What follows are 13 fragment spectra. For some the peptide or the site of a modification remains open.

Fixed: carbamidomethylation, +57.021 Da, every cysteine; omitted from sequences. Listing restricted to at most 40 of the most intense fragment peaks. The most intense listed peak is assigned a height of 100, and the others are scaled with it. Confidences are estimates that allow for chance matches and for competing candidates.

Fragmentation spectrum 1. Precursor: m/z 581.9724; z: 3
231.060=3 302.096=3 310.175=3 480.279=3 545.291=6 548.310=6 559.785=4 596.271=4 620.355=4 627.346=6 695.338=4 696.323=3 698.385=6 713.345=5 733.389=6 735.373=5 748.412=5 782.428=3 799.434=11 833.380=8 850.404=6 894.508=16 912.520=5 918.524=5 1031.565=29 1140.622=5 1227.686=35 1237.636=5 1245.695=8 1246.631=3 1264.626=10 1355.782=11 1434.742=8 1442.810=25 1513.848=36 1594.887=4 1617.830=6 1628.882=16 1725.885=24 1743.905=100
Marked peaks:
ion	m/z
y2	310.175
y4	480.279
y5	627.346
y6	698.385
y8	894.508
y9	1031.565
y11	1227.686
y12	1355.782
y13	1442.810
y14	1513.848
y15	1628.882
b2	231.060
b3	302.096
b7	713.345
b8	850.404
b12	1264.626
b14	1434.742
b6-H2O	596.271
b7-H2O	695.338
b7-NH3	696.323
b8-NH3	833.380
b12-H2O	1246.631
precursor	1743.905
Proposed peptide: DDASKPVHLT[-18.0106]AFLGYK (50%) or other (50%)

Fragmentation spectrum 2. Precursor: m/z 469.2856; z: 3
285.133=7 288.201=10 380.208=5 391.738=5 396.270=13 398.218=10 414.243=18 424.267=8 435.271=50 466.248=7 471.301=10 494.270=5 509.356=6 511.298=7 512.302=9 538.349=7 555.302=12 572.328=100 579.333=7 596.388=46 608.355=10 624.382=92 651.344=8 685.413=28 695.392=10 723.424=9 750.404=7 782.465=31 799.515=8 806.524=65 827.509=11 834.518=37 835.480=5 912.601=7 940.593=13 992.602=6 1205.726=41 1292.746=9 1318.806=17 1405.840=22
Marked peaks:
ion	m/z
y2	288.201
y3	435.271
y4	572.328
y5	685.413
y6	782.465
y6²⁺	391.738
y8	992.602
y10	1205.726
y11	1318.806
b4	414.243
b5	511.298
b6	624.382
b8	834.518
y4-NH3	555.302
b5-NH3	494.270
a6	596.388
a8	806.524
precursor	1405.840
internal-HF	285.133
internal-LHF	398.218
internal-LGRP	424.267
internal-PLHFL	608.355
Proposed peptide: SLGRPLPLHFLR (99%)
Modified residues: none; Chemical formula: C66H108N20O14; Error: -0.3 ppm; Protein match: G2/mitotic-specific cyclin-B1 (Ccnb1, P24860); Residues: 293-304

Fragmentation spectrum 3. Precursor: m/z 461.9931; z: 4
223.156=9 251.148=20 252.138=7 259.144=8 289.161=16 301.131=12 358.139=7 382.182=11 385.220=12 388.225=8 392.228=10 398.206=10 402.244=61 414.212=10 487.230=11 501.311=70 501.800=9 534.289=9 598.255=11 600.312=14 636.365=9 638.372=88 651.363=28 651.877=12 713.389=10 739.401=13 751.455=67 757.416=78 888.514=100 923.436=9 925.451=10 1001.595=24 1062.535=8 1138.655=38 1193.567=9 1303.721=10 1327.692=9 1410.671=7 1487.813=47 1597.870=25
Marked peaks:
ion	m/z
y3	289.161
y4	402.244
y5	501.311
y6	638.372
y7	751.455
y8	888.514
y9	1001.595
y10	1138.655
y11²⁺	651.363
y13	1487.813
y4-NH3	385.220
y14-H2O	1597.870
internal-HI-CO	223.156
internal-HI	251.148
internal-YH	301.131
internal-YHI	414.212
internal-SVYH	487.230
Proposed peptide: DGGQSVYHIHLHVLGGR (99%)
Modified residues: none; Chemical formula: C81H125N27O23; Error: -0.5 ppm; Protein match: Adenosine 5'-monophosphoramidase HINT1 (Hint1, P70349); Residues: 103-119

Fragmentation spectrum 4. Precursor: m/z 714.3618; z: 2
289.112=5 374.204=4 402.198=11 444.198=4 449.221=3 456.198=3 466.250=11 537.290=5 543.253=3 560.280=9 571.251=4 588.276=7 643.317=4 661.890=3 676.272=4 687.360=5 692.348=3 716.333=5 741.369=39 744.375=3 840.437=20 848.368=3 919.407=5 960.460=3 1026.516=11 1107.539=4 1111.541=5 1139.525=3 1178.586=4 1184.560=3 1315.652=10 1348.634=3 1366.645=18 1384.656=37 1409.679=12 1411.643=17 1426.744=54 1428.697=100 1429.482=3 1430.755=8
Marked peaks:
ion	m/z
y3	444.198
y6	741.369
y7	840.437
y8	1026.516
b3	289.112
b4	402.198
b5	588.276
b5-NH3	571.251
a4	374.204
a5	560.280
Proposed peptide: SSNLWVPSIHCK (80%) or other (20%)

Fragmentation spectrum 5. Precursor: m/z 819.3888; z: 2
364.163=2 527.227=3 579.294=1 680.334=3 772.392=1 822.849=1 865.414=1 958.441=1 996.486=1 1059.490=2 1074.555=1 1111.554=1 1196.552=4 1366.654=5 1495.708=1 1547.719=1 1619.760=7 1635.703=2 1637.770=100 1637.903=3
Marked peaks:
ion	m/z
y3	364.163
y4	527.227
y8	958.441
y9	1059.490
y10	1196.552
y12	1366.654
y13	1495.708
b6	579.294
b7	680.334
b9	865.414
b11	1111.554
precursor	1637.770
Proposed peptide: AAEGIHTGQFVYCGK (99%)
Modified residues: only the fixed ones; Chemical formula: C72H108N20O22S; Error: -2.3 ppm

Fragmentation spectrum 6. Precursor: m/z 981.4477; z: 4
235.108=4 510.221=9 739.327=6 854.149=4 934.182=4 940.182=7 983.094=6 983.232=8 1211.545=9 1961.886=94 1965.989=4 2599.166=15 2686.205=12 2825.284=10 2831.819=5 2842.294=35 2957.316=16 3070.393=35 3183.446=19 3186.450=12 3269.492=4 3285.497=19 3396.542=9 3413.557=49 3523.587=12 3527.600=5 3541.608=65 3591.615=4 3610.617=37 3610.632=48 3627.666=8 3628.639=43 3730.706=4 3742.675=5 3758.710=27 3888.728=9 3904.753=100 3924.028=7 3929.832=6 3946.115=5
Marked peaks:
ion	m/z
y4	510.221
y6	739.327
b22	2599.166
b23	2686.205
b25	2842.294
b26	2957.316
b27	3070.393
b29	3285.497
b30	3413.557
b31	3541.608
b32	3628.639
y33-CH4SO	3730.706
b25-NH3	2825.284
b30-NH3	3396.542
b31-H2O	3523.587
b32-H2O	3610.632
b33-NH3	3758.710
precursor²⁺	1961.886
internal-SF	235.108
Proposed peptide: QTGRPEM[+15.9949]VVGWYHSHPGFGCWLSGVDINTQQSFE (65%) or other (35%)

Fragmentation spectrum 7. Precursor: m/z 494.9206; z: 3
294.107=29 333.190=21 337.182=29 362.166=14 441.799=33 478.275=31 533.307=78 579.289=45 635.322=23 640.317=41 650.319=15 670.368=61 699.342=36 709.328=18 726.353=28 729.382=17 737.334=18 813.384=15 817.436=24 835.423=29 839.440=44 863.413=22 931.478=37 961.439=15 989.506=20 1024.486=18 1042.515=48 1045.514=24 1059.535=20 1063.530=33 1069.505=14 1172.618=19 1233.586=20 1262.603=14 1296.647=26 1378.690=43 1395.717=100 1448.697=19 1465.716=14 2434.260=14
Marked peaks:
ion	m/z
y2	333.190
y4	533.307
y5	670.368
y6	817.436
y7	931.478
y8	1059.535
y9	1172.618
y10²⁺	635.322
b7	813.384
b9	1063.530
y8-NH3	1042.515
b3-NH3	294.107
b9-H2O	1045.514
Proposed peptide: NVN[-17.0265]IQNFHISWK (70%) or other (30%)

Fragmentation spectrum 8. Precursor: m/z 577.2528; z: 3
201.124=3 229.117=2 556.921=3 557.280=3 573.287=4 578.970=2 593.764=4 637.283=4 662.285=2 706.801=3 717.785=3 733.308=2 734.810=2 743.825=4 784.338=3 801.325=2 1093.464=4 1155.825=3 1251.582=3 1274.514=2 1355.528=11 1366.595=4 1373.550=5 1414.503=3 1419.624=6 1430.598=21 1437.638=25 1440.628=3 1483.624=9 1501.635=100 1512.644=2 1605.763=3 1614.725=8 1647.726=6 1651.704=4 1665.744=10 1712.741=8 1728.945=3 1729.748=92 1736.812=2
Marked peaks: none
Proposed peptide: unidentified

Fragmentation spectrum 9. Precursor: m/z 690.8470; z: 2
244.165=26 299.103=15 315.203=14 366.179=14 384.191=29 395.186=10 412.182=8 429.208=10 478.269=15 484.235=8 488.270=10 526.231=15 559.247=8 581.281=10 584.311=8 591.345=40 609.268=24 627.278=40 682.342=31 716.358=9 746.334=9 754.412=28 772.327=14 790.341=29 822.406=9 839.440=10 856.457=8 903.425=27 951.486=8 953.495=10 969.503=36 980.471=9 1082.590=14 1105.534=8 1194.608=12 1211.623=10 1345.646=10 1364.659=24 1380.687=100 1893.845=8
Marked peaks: none
Proposed peptide: unassigned

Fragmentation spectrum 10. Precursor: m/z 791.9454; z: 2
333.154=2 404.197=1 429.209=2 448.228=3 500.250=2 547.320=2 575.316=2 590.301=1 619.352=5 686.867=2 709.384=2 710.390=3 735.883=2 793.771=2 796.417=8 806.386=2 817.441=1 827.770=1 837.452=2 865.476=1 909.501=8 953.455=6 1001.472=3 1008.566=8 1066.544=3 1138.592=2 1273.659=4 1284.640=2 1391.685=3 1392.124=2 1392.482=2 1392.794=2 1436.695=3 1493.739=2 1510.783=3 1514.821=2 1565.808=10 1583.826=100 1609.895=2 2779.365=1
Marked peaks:
ion	m/z
y7	709.384
y8	796.417
y9	909.501
y10	1008.566
b5	575.316
a5	547.320
Proposed peptide: LFSNIVLSGGSTLFK (90%)
Modified residues: none; Chemical formula: C74H119N17O21; Error: -0.3 ppm

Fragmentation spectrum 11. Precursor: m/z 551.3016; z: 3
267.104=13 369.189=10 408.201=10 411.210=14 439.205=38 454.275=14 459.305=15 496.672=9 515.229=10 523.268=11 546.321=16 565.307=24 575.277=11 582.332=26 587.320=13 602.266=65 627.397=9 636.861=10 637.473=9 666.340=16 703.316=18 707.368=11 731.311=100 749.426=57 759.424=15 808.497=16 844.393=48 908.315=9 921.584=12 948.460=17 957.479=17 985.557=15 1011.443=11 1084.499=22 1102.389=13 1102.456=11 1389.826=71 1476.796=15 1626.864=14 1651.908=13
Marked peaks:
ion	m/z
y4	454.275
y5	582.332
y7	808.497
y8	921.584
b4	439.205
b5	602.266
b6	731.311
b7	844.393
b8	957.479
y5-NH3	565.307
a4	411.210
a6	703.316
Proposed peptide: RN[-17.0265]GQYELIIQLHGK (50%) or RNGQ[-17.0265]YELIIQLHGK (25%) or other (25%)
Same sequence; the site is what is uncertain.

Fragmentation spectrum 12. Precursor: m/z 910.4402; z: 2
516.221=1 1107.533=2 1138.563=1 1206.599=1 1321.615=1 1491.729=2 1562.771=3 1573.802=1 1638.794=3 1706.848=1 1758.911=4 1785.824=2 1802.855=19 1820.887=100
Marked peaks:
ion	m/z
y10	1138.563
y14	1562.771
Proposed peptide: QEHSSIFGFSVSHTTR (60%) or other (40%)

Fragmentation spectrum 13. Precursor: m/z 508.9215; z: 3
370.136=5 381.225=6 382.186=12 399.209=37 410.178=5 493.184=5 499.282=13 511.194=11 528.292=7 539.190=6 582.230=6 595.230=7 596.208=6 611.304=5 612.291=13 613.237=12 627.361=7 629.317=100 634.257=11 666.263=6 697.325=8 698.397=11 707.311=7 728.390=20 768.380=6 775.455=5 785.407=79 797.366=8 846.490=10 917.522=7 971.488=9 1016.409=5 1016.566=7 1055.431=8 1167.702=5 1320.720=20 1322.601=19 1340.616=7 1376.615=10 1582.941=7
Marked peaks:
ion	m/z
y3	399.209
y5	629.317
y6	728.390
y7	785.407
y8	971.488
y12	1340.616
b8	797.366
y3-NH3	382.186
y5-H2O	611.304
y5-NH3	612.291
y7-NH3	768.380
y12-H2O	1322.601
y13-H2O²⁺	697.325
internal-QSN[-17.0265]G	370.136
Proposed peptide: LAQSN[-17.0265]GWGVMVSHR (25%) or LAQ[-17.0265]SNGWGVMVSHR (15%) or other (60%)
Same sequence; the site is what is uncertain.

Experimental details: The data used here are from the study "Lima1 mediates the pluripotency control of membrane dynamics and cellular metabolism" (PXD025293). Sample species: Mus musculus. The protein sample was treated with trypsin for digestion. Data acquired on timsTOF Pro. Fragment peaks have been charge-reduced to 1+ wherever their charge could be determined.